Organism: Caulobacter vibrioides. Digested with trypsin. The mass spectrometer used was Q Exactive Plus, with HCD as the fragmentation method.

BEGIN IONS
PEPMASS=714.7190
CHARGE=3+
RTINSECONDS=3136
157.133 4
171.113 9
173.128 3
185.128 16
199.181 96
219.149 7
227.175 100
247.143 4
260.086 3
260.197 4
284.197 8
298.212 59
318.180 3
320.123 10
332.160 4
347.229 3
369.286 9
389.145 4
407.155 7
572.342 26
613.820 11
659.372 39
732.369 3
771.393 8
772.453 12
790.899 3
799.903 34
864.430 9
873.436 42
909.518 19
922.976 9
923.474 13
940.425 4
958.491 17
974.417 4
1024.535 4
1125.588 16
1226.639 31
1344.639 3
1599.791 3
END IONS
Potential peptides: {"ILAVFGDSITTDHISPAGSIK": 0.99}
Modified residues: none | Molecular formula: C96H156N24O31 | Calculated monoisotopic mass: 2141.1368 Da | Mass error: -0.8 ppm | Explained intensity: 94% | Cleavages seen: 14 of 20 | Taxon: Caulobacter vibrioides | Precursor neutral mass: 2141.135 Da
Explained peaks: 157.133 [internal LA-CO]; 171.113 [internal AV]; 185.128 [internal LA]; 199.181 [a(2)]; 219.149 [internal VF-CO]; 227.175 [b(2)]; 247.143 [internal VF]; 260.086 [internal GDS]; 260.197 [y(2)]; 284.197 [internal LAV]; 298.212 [b(3)]; 318.180 [internal AVF]; 320.123 [internal FGD]; 347.229 [y(3)]; 407.155 [internal FGDS]; 572.342 [y(6)]; 613.820 [y(12)^2]; 659.372 [y(7)]; 771.393 [y(15)^2]; 772.453 [y(8)]; 790.899 [y(16)-H2O^2]; 799.903 [y(16)^2]; 864.430 [y(17)-H2O^2]; 873.436 [y(17)^2]; 909.518 [y(9)]; 922.976 [y(18)^2]; 923.474 [y(18)^2 M+1]; 958.491 [y(19)^2]; 1024.535 [y(10)]; 1125.588 [y(11)]; 1226.639 [y(12)]